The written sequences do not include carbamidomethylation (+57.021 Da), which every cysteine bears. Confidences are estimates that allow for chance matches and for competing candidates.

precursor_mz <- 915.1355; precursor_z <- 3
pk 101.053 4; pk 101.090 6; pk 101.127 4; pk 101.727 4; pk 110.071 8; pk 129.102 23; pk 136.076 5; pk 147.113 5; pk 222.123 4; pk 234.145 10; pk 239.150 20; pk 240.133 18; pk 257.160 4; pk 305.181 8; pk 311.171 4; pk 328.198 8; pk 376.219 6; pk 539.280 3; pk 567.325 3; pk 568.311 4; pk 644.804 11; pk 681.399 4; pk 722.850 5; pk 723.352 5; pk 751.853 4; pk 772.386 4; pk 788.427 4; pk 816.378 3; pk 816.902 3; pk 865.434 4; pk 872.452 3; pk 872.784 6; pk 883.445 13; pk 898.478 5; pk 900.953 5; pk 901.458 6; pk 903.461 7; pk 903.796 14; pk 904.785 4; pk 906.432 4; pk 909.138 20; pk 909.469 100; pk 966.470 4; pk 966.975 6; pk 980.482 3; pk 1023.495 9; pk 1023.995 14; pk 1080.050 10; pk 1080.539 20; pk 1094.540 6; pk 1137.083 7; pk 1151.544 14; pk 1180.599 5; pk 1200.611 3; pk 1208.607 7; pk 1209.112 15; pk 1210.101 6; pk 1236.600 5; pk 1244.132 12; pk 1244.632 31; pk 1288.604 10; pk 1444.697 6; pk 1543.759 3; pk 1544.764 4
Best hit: QKAGSIINMASVVGVHGNAGQANYAASK
Confidence: 0.99
Modified residues: none; Formula: C116H191N37O38S; Calculated monoisotopic mass: 2742.3871 Da; Precursor neutral mass: 2742.385 Da; Stretches of unproven order: G4-I7, S11-V12, G14-V15, G17-N18, A19-N23
Interpreted peaks:
parent-NH3 3+: 909.469
y26 2+ iso1: 1244.632
y1-H2O: 129.102
parent-H2O 3+: 909.138
b2-H2O: 239.150
b2-NH3: 240.133
y25 2+ iso1: 1209.112
y12: 1151.544
y21 2+ iso1: 1023.995
y26 2+: 1244.132
y13 2+: 644.804
y2: 234.145
y13: 1288.604
y21 2+: 1023.495
b3: 328.198
y3: 305.181
immonium H: 110.071
y25 2+: 1208.607
y19 2+ iso1: 901.458
y15: 1444.697
y27 3+ iso1: 872.784
y20 2+ iso1: 966.975
y4: 376.219
y1: 147.113
immonium Y: 136.076
y15 2+ iso1: 723.352
y15 2+: 722.850
y19 2+: 900.953
y18 2+: 865.434
b6-NH3: 568.311
b3-NH3: 311.171
y16 2+: 772.386
y20 2+: 966.470
b2: 257.160
b16-NH3 2+: 788.427
y16 iso1: 1544.764
b7-NH3: 681.399
y10: 980.482
y27 3+: 872.452
b6-H2O: 567.325
y16: 1543.759
y5: 539.280

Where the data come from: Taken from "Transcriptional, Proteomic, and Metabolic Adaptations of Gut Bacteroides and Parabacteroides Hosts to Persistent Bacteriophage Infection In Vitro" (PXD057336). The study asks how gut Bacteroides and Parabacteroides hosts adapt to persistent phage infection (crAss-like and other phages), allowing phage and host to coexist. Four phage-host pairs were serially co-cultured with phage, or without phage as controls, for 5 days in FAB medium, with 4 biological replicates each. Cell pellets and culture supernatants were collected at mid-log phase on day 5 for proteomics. Protein digestion was performed with trypsin. Acquisition details: instrument Orbitrap Exploris 480, fragmentation HCD.